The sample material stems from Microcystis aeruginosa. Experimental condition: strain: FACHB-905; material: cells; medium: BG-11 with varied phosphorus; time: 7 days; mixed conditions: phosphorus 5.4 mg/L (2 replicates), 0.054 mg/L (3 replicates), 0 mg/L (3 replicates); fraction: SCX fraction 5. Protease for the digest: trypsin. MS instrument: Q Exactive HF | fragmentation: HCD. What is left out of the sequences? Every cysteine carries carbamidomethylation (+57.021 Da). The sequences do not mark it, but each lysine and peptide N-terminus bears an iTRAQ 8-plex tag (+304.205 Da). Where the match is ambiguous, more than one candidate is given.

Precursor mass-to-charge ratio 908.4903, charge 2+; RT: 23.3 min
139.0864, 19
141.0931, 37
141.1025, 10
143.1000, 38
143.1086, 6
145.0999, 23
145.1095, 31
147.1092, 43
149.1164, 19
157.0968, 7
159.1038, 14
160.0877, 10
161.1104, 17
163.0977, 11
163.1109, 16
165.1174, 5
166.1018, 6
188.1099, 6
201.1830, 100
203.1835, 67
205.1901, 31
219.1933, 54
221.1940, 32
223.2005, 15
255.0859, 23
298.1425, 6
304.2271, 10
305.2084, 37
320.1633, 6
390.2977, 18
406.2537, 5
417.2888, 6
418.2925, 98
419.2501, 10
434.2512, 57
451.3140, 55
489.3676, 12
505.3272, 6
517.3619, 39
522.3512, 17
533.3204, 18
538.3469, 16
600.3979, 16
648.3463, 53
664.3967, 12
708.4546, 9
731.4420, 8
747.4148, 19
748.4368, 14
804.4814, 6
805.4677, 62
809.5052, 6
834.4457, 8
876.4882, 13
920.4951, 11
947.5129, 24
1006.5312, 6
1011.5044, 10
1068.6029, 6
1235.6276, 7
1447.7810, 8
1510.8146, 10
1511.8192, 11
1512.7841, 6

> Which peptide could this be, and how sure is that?
LVM[+15.9949]MTN[+0.9840]GPEAK, probability 90%; or LVMM[+15.9949]TN[+0.9840]GPEAK, probability 5%

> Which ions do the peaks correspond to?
{"y1": 451.3140, "y2": 522.3512, "y4": 748.4368, "y5": 805.4677, "y6": 920.4951, "b1": 418.2925, "b2": 517.3619, "b3": 664.3967, "b6": 1011.5044, "y2-NH3": 505.3272, "b3-CH4SO": 600.3979, "b4-CH4SO": 731.4420, "b6-CH4SO": 947.5129, "a1": 390.2977, "a2": 489.3676, "precursor-CH4SO^2": 876.4882, "intact tag": 305.2084}

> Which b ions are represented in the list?
b1, b2, b3 and b6.